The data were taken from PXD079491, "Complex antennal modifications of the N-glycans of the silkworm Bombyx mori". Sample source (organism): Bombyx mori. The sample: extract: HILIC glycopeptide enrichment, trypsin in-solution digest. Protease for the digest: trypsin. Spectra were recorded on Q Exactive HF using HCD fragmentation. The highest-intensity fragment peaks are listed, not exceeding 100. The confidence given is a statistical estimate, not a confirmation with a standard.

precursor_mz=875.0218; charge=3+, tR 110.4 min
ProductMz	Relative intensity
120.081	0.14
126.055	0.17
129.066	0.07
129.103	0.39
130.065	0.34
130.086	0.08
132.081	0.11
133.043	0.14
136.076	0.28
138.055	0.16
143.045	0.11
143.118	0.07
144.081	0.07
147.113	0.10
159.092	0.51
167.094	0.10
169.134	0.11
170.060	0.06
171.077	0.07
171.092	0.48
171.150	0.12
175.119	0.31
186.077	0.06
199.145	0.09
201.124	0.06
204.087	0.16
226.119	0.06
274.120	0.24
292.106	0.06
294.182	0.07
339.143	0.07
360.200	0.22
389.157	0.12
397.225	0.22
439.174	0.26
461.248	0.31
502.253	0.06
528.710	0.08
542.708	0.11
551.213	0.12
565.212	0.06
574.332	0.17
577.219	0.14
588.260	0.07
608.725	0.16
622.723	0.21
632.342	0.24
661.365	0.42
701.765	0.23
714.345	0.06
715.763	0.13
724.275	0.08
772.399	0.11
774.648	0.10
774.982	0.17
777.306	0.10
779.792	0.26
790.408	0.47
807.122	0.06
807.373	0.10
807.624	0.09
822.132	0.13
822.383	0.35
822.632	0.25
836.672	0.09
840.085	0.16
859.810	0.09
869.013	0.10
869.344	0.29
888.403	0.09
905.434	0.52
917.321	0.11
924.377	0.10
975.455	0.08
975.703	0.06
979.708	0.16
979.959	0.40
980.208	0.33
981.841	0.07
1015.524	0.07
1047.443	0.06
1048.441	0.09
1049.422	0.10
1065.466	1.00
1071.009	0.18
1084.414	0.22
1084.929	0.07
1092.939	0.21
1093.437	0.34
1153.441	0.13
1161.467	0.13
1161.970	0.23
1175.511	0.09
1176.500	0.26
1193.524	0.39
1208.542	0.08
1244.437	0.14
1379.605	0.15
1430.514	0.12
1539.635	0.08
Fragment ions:
ion	m/z
y(1) +R	175.119
y(3) +GQ	360.200
y(4) +T	461.248
y(5) +L	574.332
y(6) +S	661.365
y(7) +E	790.408
y(8) +D	905.434
y(9) +C[+57.0215]	1065.466
y(10) +Q	1193.524
y(11) +W	1379.605
y(12) +C[+57.0215]	1539.635
y(16) 2+	1049.422
y(17) 2+ +S	1092.939
y(18) 2+ +H	1161.467
y(18) 3+	774.648
y(19) 3+ +W	836.672
b(3) +DWH	439.174
b(6) +SGH[+57.0215]	777.306
b(6) 2+	389.157
b(7) +F	924.377
b(8) +C[+57.0215]	1084.414
b(8) 2+	542.708
b(9) +C[+57.0215]	1244.437
b(9) 2+	622.723
b(10) +W	1430.514
b(10) 2+	715.763
b(11) 2+ +Q	779.792
b(12) 2+ +C[+57.0215]	859.810
b(13) 2+ +D	917.321
b(14) 2+ +E	981.841
y(7)-H2O	772.399
y(8)-NH3	888.403
y(9)-NH3	1048.441
y(10)-H2O	1175.511
y(10)-NH3	1176.500
y(10)-H2O 2+	588.260
b(5)-H2O	565.212
a(2)	274.120
p-H2O 3+	869.013
p-NH3 3+	869.344
int(SL)	201.124
int(SGH[+57.0215])	339.143
imm(F)	120.081
imm(C(cam))	133.043
imm(W)	159.092
y(18) 3+ isotope	774.982
y(17) 2+ isotope	1093.437
y(18) 2+ isotope	1161.970
Match: DWHSGH[+57.0215]FC[+57.0215]C[+57.0215]WQC[+57.0215]DESLTGQR
Probability correct: 0.75
Also possible: none